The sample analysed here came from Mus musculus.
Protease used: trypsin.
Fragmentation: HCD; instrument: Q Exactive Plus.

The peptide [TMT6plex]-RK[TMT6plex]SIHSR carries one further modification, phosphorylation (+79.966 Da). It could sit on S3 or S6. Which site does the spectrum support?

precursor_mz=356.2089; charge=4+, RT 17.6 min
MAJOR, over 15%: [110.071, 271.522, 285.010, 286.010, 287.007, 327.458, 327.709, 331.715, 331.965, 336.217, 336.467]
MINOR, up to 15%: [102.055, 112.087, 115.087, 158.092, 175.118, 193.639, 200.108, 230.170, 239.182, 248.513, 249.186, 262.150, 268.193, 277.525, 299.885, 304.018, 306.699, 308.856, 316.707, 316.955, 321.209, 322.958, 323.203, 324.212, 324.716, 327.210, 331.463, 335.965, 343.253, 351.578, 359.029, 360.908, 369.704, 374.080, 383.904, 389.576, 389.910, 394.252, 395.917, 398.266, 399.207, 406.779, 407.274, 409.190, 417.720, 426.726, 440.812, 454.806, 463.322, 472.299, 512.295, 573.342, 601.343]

So it is S3: [TMT6plex]-RK[TMT6plex]S[Phospho]IHSR. S3 fits y2 at 262.150, y3 at 399.207 and y4 at 512.295; the alternative, S6, fails to.

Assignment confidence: almost certain
Peak assignments:
mz,ion
175.118,y1
262.150,y2
399.207,y3
200.108,y3²⁺
512.295,y4
193.639,b1²⁺
248.513,b2³⁺
158.092,y1-NH3
406.779,b3-H3PO4²⁺
463.322,b4-H3PO4²⁺
331.715,precursor-H3PO4⁴⁺
110.071,imm. H
112.087,imm. R-NH3
230.170,tag ion
331.965,precursor-H3PO4⁴⁺ 13C